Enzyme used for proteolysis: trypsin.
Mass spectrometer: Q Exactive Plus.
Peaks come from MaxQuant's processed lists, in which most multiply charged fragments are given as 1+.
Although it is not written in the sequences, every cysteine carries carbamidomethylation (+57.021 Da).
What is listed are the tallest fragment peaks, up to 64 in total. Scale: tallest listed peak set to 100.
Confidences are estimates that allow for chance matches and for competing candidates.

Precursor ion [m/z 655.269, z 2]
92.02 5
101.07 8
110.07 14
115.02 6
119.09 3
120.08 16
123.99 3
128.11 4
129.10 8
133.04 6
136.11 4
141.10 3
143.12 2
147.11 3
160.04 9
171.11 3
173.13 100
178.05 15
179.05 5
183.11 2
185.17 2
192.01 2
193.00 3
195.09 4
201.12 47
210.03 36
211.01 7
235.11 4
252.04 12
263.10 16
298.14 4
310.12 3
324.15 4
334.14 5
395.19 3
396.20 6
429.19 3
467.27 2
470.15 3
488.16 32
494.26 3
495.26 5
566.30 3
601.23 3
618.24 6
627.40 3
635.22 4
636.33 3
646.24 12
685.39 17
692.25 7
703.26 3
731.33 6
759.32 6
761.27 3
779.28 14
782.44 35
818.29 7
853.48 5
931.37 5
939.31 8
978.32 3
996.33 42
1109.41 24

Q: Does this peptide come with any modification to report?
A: No reportable modification.

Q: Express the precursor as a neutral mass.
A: 1308.523 Da = 2 × (m/z − 1.00728).

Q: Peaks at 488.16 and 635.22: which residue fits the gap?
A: A residue mass of 147.07, that of phenylalanine (F), matches the observed gap of 147.06.

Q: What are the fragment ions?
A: 179.05 = y1 +C, 488.16 = y4 +HGD, 635.22 = y5 +F, 692.25 = y6 +G, 779.28 = y7 +S, 939.31 = y8 +C, 996.33 = y9 +G, 1109.41 = y10 +I, 201.12 = b2 +TV, 470.15 = y4-H2O, 761.27 = y7-H2O, 978.32 = y9-H2O, 183.11 = b2-H2O, 173.13 = a2, 143.12 = internal IG-CO, 171.11 = internal IG, 195.09 = internal HG, 310.12 = internal HGD, 429.19 = internal SGFH, 110.07 = H immonium, 120.08 = F immonium, 133.04 = C(cam) immonium

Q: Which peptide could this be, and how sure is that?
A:
- TVIGCSGFHGDC, probability 0.99

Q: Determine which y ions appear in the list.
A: y1, y4, y5, y6, y7, y8, y9 and y10.